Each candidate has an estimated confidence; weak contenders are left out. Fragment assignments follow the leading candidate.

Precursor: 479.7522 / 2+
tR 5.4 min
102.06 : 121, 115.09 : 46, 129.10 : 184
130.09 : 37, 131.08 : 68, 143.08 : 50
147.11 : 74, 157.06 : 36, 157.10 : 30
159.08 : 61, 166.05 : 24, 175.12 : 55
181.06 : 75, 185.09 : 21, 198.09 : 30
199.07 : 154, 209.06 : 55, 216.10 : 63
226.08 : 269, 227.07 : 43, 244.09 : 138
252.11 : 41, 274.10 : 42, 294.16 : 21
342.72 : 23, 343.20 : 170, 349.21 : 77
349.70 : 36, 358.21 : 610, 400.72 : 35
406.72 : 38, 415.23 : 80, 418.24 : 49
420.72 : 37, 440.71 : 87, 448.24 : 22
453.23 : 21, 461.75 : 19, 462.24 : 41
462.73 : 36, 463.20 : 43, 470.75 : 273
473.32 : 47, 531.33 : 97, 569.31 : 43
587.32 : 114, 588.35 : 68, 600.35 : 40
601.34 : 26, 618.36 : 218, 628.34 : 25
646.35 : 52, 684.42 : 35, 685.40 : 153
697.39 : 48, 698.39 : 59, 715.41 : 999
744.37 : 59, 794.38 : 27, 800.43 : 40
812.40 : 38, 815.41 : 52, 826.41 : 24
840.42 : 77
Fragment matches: 147.11 (y1+ +K), 418.24 (y3+ +RD), 531.33 (y4+ +L), 618.36 (y5+ +S), 715.41 (y6+ +P), 358.21 (y6++), 415.23 (y7++ +N), 244.09 (b2+ +EN), 812.40 (b7+), 129.10 (y1-H2O+), 130.09 (y1-NH3+), 600.35 (y5-H2O+), 601.34 (y5-NH3+), 698.39 (y6-NH3+), 349.21 (y6-H2O++), 406.72 (y7-NH3++), 226.08 (b2-H2O+), 227.07 (b2-NH3+), 794.38 (b7-H2O+), 102.06 (a1+), 216.10 (a2+), 470.75 (p-H2O++), 157.10 (internal PS-CO), 185.09 (internal PS), 569.31 (internal PSLRD)
Rank 1: ENPSLRDK (prob. 0.99)
Modifications: none
Molecular formula: C39H67N13O15
Precursor error: +2.0 ppm
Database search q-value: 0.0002
Source protein: Aminotransferase class I and II (DEACI_2848, A0A8S0Y3K8)
Position in protein: 145-152
Residues the ladder does not order: R6-D7

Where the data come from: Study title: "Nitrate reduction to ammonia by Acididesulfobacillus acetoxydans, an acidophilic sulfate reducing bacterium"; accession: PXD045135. Organism: Acididesulfobacillus acetoxydans. Conditions of this sample: strain: DSM 29876; material: cells; medium: anoxic basal medium with glycerol and yeast extract; time: mid-exponential phase; treatment: nitrate as electron acceptor (20 mM nitrate). Digestion protease: trypsin. The spectra come from Orbitrap Exploris 480, and fragmentation was by HCD.